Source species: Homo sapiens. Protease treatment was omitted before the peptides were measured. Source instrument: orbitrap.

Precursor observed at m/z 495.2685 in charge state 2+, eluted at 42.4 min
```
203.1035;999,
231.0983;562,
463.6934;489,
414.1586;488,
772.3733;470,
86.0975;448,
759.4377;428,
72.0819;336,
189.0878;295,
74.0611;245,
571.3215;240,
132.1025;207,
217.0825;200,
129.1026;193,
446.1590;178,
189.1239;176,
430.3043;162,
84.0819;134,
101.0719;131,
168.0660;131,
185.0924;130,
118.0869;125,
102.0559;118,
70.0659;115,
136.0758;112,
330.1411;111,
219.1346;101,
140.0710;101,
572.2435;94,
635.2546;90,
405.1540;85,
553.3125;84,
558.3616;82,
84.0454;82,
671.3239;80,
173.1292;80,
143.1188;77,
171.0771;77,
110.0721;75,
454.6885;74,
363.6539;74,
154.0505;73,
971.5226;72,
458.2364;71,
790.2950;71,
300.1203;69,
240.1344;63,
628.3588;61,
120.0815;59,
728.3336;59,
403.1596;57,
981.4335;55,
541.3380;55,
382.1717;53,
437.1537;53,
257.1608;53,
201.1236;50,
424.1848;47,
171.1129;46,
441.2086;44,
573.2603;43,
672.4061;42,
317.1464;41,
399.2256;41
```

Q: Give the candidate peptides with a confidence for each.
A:
  TESNQKLGL (99%)

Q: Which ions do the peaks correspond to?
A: {"74.0611": "a1", "84.0454": "immonium E-H2O", "84.0819": "immonium K-NH3", "86.0975": "immonium L/I", "101.0719": "immonium Q", "102.0559": "immonium E", "132.1025": "y1", "171.1129": "y2-H2O", "189.0878": "int. ES-CO", "189.1239": "y2", "203.1035": "a2", "217.0825": "int. ES", "231.0983": "b2", "257.1608": "int. QK", "300.1203": "b3-H2O", "330.1411": "int. SNQ", "414.1586": "b4-H2O", "430.3043": "y4", "458.2364": "int. SNQK", "541.3380": "y5-NH3", "558.3616": "y5", "672.4061": "y6", "759.4377": "y7"}